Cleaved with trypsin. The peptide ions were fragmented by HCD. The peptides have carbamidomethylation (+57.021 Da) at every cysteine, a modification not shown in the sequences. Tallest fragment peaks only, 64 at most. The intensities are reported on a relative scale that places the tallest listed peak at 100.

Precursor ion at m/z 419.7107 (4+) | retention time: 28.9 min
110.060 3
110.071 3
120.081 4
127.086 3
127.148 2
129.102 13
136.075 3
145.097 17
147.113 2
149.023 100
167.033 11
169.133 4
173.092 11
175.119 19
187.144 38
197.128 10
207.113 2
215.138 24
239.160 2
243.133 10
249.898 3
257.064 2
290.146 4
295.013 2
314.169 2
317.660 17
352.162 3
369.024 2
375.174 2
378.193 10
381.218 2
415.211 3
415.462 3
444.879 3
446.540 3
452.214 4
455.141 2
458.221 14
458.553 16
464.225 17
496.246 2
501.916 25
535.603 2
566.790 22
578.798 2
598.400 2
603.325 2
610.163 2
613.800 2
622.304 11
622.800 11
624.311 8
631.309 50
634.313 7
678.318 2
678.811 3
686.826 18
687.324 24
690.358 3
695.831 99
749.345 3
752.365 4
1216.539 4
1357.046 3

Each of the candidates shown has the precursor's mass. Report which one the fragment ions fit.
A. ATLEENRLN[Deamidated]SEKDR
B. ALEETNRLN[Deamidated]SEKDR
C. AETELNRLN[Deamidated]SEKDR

(A)

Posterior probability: 0.98
Peak labels: a2 (145.097); b2 (173.092); y1 (175.119); int. TL-CO (187.144); int. TL-H2O (197.128); int. TL (215.138); int. LE (243.133); y2 (290.146); y5^2 (317.660); y6^2 (375.174); y9^3 (378.193); y11^3 (464.225); y12^3 (501.916); y13^3 (535.603); y9^2 (566.790); y10-H2O^2 (622.304); y10-NH3^2 (622.800); y10^2 (631.309); y5 (634.313); y11-H2O^2 (686.826); y11-NH3^2 (687.324); y11^2 (695.831); y6 (749.345); y12^2 (752.365)